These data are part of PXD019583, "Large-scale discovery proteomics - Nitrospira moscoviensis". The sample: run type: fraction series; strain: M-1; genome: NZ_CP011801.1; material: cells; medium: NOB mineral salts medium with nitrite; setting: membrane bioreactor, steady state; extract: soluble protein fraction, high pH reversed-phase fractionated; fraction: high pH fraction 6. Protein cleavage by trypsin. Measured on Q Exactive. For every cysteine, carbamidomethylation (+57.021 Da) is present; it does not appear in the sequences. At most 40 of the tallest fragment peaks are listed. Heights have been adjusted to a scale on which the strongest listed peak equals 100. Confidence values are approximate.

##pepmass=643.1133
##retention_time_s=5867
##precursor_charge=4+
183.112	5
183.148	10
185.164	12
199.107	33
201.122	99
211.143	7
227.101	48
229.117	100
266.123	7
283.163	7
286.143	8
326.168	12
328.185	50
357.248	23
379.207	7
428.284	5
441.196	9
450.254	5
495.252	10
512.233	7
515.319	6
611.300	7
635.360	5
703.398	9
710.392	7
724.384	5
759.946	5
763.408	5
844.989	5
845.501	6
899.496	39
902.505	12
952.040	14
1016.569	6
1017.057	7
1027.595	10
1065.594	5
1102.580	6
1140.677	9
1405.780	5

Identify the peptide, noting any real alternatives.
{"DLVIPEVDAVIHQLKPGMVSAPIK": 0.99}

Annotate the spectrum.
357.248 = y3, 428.284 = y4, 515.319 = y5, 899.496 = y9, 450.254 = y9^2, 1027.595 = y10, 1140.677 = y11, 1405.780 = y13, 703.398 = y13^2, 759.946 = y14^2, 844.989 = y16^2, 902.505 = y17^2, 952.040 = y18^2, 1016.569 = y19^2, 710.392 = y20^3, 229.117 = b2, 328.185 = b3, 763.408 = b14-17^2, 201.122 = a2, 183.148 = int(IP-28), 199.107 = int(PE-28), 211.143 = int(IP), 227.101 = int(PE), 266.123 = int(HQ), 326.168 = int(PEV), 379.207 = int(IHQ), 441.196 = int(PEVD), 512.233 = int(PEVDA), 611.300 = int(PEVDAV)

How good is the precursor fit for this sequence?
The calculated m/z equals 643.1160; accordingly, the error equals -4.2 ppm.